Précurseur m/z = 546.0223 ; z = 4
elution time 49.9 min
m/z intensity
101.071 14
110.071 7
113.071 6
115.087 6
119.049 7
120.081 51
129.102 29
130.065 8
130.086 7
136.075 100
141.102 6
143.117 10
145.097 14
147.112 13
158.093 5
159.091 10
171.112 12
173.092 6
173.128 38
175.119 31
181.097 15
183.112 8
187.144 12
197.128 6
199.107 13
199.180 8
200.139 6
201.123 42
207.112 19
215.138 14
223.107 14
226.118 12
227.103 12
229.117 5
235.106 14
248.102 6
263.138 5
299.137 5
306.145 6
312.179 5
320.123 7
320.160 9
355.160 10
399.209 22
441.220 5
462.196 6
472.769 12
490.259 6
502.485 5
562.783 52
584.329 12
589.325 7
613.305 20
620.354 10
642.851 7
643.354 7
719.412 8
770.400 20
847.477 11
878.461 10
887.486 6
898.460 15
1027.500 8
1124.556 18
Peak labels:
101.071  imm. Q
110.071  imm. H
136.075  imm. Y
158.093  y1-NH3+
159.091  imm. W
171.112  TP-CO internal
173.128  LS-CO internal
175.119  y1+
181.097  TP-H2O internal
183.112  LS-H2O internal
187.144  LT-CO internal
197.128  LT-H2O internal
199.107  TP internal
201.123  LS internal
207.112  a2+
215.138  LT internal
227.103  PE internal
235.106  b2+
306.145  b3+
312.179  y2+
355.160  PEQ internal
399.209  y3+
441.220  y6-NH3++
462.196  b5-H2O+
562.783  y8++
584.329  y4+
613.305  y9++
770.400  y5+
898.460  y6+
1027.500  y7+
1124.556  y8+
Peptide matches: {"YAASSYLSLTPEQWK[+57.0215]SHR": 0.90}
Modified residues: carbamidomethylation on K15
Molecular formula: C98H145N27O30
Monoisotopic mass: 2180.0651 Da
Precursor error: -2.3 ppm
Intensity explained: 63%
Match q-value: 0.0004
Measured neutral mass: 2180.060 Da
Order not fixed by the main ion series: Y1-A2, S4-L9

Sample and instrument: The study covers Mycobacterium tuberculosis and Homo sapiens. Sample conditions: extract: FASP tryptic digest. The digesting enzyme was trypsin. The spectra come from Q Exactive, and fragmentation was by HCD.